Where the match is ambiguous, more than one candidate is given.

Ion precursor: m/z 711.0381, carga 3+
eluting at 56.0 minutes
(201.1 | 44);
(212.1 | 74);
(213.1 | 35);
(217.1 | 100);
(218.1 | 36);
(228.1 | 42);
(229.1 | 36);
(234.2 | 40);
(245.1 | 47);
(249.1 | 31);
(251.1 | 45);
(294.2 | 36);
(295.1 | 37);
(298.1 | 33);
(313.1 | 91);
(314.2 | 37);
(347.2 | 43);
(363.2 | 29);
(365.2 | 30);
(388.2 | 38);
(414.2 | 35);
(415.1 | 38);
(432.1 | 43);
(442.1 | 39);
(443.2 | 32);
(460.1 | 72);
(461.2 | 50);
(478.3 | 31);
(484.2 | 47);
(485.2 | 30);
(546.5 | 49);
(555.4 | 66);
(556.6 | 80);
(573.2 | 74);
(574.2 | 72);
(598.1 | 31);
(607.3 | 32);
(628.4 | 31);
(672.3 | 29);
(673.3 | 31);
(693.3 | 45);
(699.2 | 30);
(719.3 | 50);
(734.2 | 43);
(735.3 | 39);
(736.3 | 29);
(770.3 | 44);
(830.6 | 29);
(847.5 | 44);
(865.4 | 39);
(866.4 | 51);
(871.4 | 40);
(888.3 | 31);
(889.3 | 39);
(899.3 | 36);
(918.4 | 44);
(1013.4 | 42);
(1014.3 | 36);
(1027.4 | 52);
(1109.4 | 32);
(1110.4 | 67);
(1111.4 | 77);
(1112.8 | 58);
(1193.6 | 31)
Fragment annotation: 201.1: b3++ | 294.2: y2 | 365.2: y3 | 460.1: y9++ | 478.3: y4 | 607.3: b10++ | 672.3: y12-H2O++ | 699.2: b6 | 719.3: y7 | 770.3: b7 | 847.5: y8 | 899.3: b8 | 918.4: y9 | 1027.4: b9
Proposed sequence: DREINAAEQWAQGALIAFK
Posterior probability: 99%
Modifications: none; Formula: C95H147N27O29; Monoisotopic mass: 2130.0858 Da; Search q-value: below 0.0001; Protein: Polyketide synthase PksR (pksR, O31784); Residues: 1071-1089; Precursor neutral mass: 2130.092 Da; Residues the ladder does not order: D1-E3, I4-A6, G13-L15, F18-K19

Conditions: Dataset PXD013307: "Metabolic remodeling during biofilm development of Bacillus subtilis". The origin of the sample is Bacillus subtilis subsp. subtilis NCIB 3610 = ATCC 6051 = DSM 10. Time-resolved study of metabolic remodeling during pellicle biofilm development in Bacillus subtilis, combining metabolomics, transcriptomics and proteomics. Biofilm cells were sampled at time points from 8 to 32 hours of growth; these runs are proteomic analyses of late biofilm time points. Cell pellets lysed in 6 M guanidine HCl with heating, methanol precipitation, reduction/alkylation (TCEP/CAA) in urea, overnight trypsin digestion, Strata-X desalting; peptides analysed by nanoLC-MS/MS on Orbitrap instruments. Sample conditions: strain: NCIB 3610; material: pellicle biofilm cells; time: 28 h. Proteolysis was carried out with trypsin. Fragmentation was carried out by HCD. The fragment scans are low resolution (about ±0.5 m/z).